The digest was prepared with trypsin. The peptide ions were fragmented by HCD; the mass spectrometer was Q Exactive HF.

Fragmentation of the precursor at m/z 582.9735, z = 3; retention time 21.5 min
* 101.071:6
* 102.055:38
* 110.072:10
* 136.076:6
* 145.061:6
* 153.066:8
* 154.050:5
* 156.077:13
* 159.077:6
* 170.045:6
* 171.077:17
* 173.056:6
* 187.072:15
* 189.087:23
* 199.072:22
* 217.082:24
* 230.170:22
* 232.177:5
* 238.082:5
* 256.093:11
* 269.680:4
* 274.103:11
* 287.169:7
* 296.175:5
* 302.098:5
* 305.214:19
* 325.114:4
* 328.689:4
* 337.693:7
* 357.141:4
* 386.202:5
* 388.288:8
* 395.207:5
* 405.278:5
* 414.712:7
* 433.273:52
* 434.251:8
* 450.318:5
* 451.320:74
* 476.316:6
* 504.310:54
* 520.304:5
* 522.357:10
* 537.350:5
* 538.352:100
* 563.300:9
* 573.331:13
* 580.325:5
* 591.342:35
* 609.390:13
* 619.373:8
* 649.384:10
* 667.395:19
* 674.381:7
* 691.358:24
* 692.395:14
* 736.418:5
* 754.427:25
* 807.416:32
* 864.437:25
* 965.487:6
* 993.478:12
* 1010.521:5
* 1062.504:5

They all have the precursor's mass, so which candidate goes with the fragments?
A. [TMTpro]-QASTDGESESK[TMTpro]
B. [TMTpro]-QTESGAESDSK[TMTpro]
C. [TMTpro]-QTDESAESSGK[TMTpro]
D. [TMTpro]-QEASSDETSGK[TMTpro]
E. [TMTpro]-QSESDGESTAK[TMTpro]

Answer: A ([TMTpro]-QASTDGESESK[TMTpro]). Matched fragment ions of the b and y series: 12 for A, 5 for B, 2 for C, 3 for D and 4 for E.

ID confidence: confident, 99%
Identified fragments: 538.352 y2, 451.320 y1, 504.310 b2, 433.273 b1, 102.055 imm. E, 591.342 b3, 807.416 b5, 754.427 y4, 864.437 b6, 217.082 int TD, 189.087 int ST, 199.072 int TD-H2O, 305.214 tag ion, 667.395 y3, 171.077 int ST-H2O, 187.072 int GE, 692.395 b4, 573.331 b3-H2O, 993.478 b7, 256.093 int TDG-H2O, 274.103 int TDG, 649.384 y3-H2O, 674.381 b4-H2O, 145.061 int DG-CO, 173.056 int DG, 476.316 a2, 101.071 imm. Q, 159.077 int AS, 965.487 a7, 405.278 a1, 302.098 int DGE, 736.418 y4-H2O, 1062.504 b8-H2O, 269.680 y2++